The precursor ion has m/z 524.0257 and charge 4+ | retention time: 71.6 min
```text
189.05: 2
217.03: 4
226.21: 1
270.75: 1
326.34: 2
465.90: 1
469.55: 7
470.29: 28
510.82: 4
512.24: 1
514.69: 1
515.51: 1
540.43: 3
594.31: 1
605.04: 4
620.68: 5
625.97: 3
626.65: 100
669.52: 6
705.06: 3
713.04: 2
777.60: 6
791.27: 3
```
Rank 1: SEPAKPKVEEAEEEAPKPK
Confidence in the match: 0.90
Theoretical neutral mass: 2092.0688 Da
Share of listed intensity explained: 66%
Backbone bonds with an ion: 5 of 18
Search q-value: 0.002
Protein's organism: Pisum sativum
Observed mass: 2092.074 Da
Order not shown by the fragments: S1-E2, P3-K5, P6-E13, P16-K19
What each peak is:
ion	m/z
b2	217.03
y4	469.55
y5	540.43
y17³⁺	626.65
b13²⁺	713.04
b14²⁺	777.60
y14²⁺	791.27

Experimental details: Sample: Lathyrus oleraceus. The proteins had been digested by trypsin. Note that the data were acquired on LTQ Orbitrap with CID fragmentation. Fragment tolerance: 0.5 m/z.